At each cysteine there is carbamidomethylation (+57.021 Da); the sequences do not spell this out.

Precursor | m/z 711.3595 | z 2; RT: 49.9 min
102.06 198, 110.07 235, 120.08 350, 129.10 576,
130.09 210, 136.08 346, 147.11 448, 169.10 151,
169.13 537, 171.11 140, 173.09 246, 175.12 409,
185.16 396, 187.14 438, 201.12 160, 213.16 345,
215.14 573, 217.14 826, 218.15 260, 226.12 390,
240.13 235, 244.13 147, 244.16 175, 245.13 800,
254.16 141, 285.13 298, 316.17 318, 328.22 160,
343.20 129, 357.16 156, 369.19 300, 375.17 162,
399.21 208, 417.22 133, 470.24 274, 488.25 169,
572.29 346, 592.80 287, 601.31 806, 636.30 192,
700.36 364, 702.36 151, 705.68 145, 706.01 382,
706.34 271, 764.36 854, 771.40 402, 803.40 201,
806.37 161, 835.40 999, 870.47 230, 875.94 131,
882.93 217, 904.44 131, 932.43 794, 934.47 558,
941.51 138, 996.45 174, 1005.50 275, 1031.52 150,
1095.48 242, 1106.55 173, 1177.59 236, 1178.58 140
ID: LMATAVAGAAM[Oxidation]EAAK (confident)
Modified residues: oxidation on M11 | Molecular formula: C59H104N16O20S2 | Source protein: EF-hand domain-containing protein (Esi_0178_0041, D7FNB9) | Location: 25-39 | Organism: Ectocarpus siliculosus
Interpreted peaks: 835.40 y9, 764.36 y8, 217.14 a2, 245.13 b2, 129.10 y1-H2O, 934.47 y10, 147.11 y1, 771.40 y9-CH4SO, 226.12 internal ATA-H2O, 700.36 y8-CH4SO, 316.17 b3, 1005.50 y11, 470.24 b5-H2O, 218.15 y2, 1177.59 y13, 870.47 y10-CH4SO, 130.09 y1-NH3, 399.21 b4-H2O, 102.06 imm E, 636.30 y6, 1106.55 y12, 488.25 b5, 375.17 internal MATA, 201.12 y2-NH3, 244.13 internal ATA, 941.51 y11-CH4SO, 417.22 b4, 343.20 internal ATAV

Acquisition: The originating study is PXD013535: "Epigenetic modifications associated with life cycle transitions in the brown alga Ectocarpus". Sample: Ectocarpus siliculosus. Sample conditions: strain: Ec32; material: histones from isolated nuclei; extract: acid-extracted histones, SDS-PAGE gel band, protease digest. The proteins had been digested by trypsin. Spectra were recorded on Q Exactive HF-X using HCD fragmentation.